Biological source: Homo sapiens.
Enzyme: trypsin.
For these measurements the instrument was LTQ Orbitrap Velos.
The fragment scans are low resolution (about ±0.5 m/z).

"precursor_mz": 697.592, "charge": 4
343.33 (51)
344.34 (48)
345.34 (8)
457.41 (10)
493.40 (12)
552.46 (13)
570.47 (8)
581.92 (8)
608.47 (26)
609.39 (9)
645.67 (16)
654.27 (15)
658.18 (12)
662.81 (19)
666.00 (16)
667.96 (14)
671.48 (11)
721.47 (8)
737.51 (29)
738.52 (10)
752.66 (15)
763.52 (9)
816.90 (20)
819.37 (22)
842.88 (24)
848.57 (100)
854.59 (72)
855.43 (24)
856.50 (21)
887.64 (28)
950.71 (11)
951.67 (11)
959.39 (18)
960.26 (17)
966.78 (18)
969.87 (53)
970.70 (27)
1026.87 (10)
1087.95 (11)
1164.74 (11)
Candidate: AVEE[Carbamidomethyl]KIEWLESHQDADIEDFKAK
Estimated confidence: 0.10
Close rivals: AVE[Carbamidomethyl]EKIEWLESHQDADIEDFKAK [0.10]; AVEEKIE[Carbamidomethyl]WLESHQDADIEDFKAK [0.05]; AVEEK[Carbamidomethyl]IEWLESHQDADIEDFKAK [0.05]
Precursor neutral mass: 2786.339 Da
What each peak is (first sequence): 493.40 y4, 608.47 y5, 609.39 y5 13C, 737.51 y6, 738.52 y6 13C, 752.66 y13++, 816.90 y14++, 819.37 b13++, 966.78 y16++, 969.87 b16++, 1087.95 y18++